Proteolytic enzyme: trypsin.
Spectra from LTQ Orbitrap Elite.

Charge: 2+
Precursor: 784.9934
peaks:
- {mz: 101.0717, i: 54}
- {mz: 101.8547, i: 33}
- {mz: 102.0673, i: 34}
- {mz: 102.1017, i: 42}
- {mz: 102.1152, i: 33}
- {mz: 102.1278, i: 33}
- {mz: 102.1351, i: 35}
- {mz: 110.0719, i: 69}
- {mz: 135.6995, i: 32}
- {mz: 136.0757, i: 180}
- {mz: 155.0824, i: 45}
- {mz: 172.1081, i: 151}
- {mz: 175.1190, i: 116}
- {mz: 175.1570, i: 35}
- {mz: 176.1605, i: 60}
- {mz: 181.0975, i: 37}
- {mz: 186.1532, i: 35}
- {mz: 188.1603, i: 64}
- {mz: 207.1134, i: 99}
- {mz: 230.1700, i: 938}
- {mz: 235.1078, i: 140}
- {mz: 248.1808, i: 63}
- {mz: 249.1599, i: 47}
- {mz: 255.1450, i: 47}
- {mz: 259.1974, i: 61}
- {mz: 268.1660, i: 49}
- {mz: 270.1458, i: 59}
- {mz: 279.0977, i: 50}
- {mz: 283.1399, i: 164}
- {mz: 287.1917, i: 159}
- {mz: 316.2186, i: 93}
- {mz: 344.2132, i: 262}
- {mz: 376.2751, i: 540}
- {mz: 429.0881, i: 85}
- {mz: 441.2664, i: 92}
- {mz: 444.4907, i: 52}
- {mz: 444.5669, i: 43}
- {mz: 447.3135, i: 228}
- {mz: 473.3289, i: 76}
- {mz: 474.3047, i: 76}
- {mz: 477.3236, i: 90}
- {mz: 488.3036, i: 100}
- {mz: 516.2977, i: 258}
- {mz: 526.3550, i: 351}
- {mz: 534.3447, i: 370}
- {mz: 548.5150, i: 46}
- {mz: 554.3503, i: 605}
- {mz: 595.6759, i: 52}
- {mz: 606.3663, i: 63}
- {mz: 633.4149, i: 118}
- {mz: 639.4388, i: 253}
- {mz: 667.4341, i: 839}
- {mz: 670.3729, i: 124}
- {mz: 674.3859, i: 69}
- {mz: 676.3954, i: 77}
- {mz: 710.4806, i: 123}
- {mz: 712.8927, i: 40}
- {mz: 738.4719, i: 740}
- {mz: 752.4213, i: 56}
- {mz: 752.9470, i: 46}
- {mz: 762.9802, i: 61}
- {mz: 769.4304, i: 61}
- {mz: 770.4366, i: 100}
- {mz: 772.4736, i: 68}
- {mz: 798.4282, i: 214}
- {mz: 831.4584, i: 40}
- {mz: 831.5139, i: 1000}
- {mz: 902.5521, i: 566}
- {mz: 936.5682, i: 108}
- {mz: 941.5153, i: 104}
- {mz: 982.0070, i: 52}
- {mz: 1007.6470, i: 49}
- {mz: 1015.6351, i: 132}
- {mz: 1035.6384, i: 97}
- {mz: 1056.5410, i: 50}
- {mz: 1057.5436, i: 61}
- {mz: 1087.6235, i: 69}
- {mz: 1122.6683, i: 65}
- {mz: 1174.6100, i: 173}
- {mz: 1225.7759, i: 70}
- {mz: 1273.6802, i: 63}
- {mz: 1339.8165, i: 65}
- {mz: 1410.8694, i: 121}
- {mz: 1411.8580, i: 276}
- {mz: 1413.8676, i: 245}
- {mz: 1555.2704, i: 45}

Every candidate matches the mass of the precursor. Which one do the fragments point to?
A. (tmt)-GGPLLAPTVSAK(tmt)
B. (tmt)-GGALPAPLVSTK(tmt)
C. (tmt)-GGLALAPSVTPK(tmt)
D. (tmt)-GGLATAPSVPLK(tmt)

A, peptide (tmt)-GGPLLAPTVSAK(tmt). The number of matched b and y ions is 17 for A, 5 for B, 5 for C and 4 for D.

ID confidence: 99%
Ion assignments: y6 at 831.5139; tag ion at 230.1700; b5 at 667.4341; b6 at 738.4719; b4 at 554.3503; y7 at 902.5521; y1 at 376.2751; y3 at 534.3447; a4 at 526.3550; b2 at 344.2132; a5 at 639.4388; y2 at 447.3135; b1 at 287.1917; y8 at 1015.6351; a6 at 710.4806; y4 at 633.4149; b8 at 936.5682; b9 at 1035.6384; a2 at 316.2186; b3 at 441.2664; y10 at 1225.7759; b10 at 1122.6683; a1 at 259.1974; internal-APT at 270.1458; a9 at 1007.6470; internal-GPL at 268.1660; internal-GP at 155.0824